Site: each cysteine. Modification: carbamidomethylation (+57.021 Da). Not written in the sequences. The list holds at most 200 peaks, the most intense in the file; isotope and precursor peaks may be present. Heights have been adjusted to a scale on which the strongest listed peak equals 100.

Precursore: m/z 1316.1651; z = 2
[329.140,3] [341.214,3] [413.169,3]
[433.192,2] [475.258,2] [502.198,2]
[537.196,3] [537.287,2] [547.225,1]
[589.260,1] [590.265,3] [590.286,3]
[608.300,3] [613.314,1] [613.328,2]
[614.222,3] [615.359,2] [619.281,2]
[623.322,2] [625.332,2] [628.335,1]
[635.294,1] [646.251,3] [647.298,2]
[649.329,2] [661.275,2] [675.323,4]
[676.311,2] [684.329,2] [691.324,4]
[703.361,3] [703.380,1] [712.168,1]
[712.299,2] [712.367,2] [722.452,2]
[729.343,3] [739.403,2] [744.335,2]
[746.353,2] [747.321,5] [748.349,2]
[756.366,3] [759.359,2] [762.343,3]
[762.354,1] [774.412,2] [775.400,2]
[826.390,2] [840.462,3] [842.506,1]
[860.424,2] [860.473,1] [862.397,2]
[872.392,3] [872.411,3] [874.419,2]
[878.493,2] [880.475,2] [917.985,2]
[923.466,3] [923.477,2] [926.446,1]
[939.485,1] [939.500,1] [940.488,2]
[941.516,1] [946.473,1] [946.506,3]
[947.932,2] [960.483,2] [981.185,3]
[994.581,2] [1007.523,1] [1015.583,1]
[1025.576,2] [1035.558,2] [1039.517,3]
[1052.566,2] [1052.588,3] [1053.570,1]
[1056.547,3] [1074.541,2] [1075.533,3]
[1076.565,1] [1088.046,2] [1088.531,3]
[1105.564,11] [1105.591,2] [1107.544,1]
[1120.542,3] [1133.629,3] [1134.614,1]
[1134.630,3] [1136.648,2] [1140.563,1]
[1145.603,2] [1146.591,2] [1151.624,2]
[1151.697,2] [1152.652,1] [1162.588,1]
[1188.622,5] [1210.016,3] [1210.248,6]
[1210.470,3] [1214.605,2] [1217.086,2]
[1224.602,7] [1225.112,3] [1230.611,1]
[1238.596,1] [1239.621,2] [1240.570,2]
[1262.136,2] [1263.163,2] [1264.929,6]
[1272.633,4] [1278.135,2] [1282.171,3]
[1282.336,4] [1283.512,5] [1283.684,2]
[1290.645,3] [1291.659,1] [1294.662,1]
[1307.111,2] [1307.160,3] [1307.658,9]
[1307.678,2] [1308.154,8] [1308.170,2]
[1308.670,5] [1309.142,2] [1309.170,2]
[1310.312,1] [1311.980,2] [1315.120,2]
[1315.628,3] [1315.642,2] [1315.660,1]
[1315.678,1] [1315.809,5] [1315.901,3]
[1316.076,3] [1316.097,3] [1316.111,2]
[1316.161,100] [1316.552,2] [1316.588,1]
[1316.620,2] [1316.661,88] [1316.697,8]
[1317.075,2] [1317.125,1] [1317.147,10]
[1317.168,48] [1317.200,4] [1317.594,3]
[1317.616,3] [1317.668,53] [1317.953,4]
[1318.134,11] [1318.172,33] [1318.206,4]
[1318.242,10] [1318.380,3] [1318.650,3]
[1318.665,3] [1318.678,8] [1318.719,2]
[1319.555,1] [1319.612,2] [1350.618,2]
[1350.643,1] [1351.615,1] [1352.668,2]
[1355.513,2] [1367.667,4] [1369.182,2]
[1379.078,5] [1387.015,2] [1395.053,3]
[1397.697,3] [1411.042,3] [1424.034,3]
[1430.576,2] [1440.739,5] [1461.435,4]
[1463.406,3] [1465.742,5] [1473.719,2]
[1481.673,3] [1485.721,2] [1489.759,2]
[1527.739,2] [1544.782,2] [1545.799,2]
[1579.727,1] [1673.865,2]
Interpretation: AIASNPASNLIVMDEPFSALDAQTR
P(correct): 90%
PTMs: none
Calculated mass: 2630.3010 Da
Cleavages seen: 15 of 24
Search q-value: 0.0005
Source protein: Vitamin B12 import ATP-binding protein BtuD (NEF87_003912, A0ABY6HVS8)
Position in protein: 151-175
Taxon: Candidatus Lokiarchaeum
Observed mass: 2630.316 Da
Stretches of unproven order: A1-N5, P16-S18, A22-R25
Assigned peaks:
y10 1105.564
parent-NH3^2+ 1307.658
parent-NH3^2+ iso1 1308.154
parent-NH3^2+ iso2 1308.670
y12^2+ 675.323
y5 590.286
y6 703.361
b12-H2O 1133.629
y19^2+ 1039.517
b12-H2O iso1 1134.630
b7-NH3 608.300
parent-H2O^2+ 1307.160
y10-NH3 1088.531
b14 1397.697
y4 475.258
parent-NH3^2+ iso3 1309.170
y7 774.412
b11-NH3 1035.558
b11 1052.566
b9 826.390
y17^2+ 960.483
parent-NH3^2+ iso1 1308.170
b7 625.332
b8 712.367
b12 1151.624
y20^2+ 1088.046
b11 iso1 1053.570
b12-NH3 1134.614
b10 939.485
y14 1579.727

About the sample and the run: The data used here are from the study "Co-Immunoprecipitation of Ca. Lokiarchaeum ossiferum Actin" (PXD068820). Taxon: Candidatus Lokiarchaeum ossiferum. Sample conditions: material: formaldehyde-crosslinked cell lysate; treatment: IgG beads (control); extract: immunoprecipitation, on-bead digest. The digest was prepared with trypsin. What were the spectra measured on? timsTOF HT.